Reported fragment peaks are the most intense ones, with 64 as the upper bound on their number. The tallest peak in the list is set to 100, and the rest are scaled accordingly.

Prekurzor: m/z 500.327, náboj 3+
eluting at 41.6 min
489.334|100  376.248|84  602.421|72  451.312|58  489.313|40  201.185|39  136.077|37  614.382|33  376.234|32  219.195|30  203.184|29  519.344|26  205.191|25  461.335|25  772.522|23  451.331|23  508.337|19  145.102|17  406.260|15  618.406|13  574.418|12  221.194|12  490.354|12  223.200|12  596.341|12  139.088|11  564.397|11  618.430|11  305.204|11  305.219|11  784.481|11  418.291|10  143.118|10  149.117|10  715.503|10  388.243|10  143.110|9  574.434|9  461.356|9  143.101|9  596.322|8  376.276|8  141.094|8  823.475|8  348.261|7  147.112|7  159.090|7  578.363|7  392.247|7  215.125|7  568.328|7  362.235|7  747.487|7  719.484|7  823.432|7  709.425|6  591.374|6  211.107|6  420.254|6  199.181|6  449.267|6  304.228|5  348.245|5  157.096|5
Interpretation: (itraq8)-ALILGIYK(itraq8) [99%]
Mods: an iTRAQ 8-plex tag on the N-terminus and an iTRAQ 8-plex tag on K8; Calculated mass: 1497.9744 Da; Explained intensity: 42%; Bonds covered: 7 of 7; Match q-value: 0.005; Protein match: RAS guanyl releasing protein 2 (RASGRP2, A0ABI8AQH9); Protein positions: 652-659; Organism: Felis catus; Order taken from the database: none
Peak labels: {"451.312": "y1 +K(itraq8)", "614.382": "y2 +Y", "784.481": "y4 +GI", "376.248": "b1 +(itraq8)-A", "489.334": "b2 +L", "602.421": "b3 +I", "715.503": "b4 +L", "772.522": "b5 +G", "348.261": "a1", "461.335": "a2", "574.418": "a3", "136.077": "Y immonium"}

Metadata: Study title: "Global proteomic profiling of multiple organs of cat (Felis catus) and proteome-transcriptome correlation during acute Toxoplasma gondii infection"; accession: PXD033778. Derived from Felis catus. The sample: time: 7 days post-infection. Proteolytic enzyme: trypsin. Run on TripleTOF 5600.